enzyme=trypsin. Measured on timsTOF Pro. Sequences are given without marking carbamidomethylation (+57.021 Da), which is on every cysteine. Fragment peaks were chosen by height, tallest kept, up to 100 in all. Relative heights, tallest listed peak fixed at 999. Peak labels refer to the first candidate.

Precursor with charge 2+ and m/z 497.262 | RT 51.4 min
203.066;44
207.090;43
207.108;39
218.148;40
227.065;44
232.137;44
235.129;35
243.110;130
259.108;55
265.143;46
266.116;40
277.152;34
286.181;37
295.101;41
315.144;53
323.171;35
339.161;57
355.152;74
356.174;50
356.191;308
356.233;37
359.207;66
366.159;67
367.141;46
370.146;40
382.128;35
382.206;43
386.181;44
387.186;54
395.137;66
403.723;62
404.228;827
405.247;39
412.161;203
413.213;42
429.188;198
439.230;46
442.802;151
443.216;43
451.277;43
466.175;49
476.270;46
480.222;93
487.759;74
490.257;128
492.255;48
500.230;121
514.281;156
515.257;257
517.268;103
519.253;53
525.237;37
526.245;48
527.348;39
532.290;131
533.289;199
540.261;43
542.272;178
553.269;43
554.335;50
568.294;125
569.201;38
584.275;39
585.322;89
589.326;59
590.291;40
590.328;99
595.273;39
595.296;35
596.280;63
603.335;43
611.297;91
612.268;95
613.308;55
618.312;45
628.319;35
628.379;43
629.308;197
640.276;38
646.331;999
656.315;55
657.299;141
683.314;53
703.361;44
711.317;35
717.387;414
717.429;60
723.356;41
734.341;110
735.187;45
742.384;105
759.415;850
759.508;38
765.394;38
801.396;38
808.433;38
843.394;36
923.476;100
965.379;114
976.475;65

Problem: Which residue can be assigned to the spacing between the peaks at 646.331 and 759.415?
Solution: They sit 113.084 apart, and that matches leucine or isoleucine (L/I) (residue mass 113.084).

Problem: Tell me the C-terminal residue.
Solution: K, lysine.

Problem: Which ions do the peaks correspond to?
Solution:
218.15 → y2
356.19 → internal LNQ
386.18 → internal QWA
404.23 → y3
429.19 → internal NQW
515.26 → y4-17
519.25 → internal YLNQ
532.29 → y4
542.27 → internal LNQW
590.29 → b5
629.31 → y5-17
646.33 → y5
742.38 → y6-17
759.42 → y6

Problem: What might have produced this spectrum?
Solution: AYLNQWAK (confidence 0.99)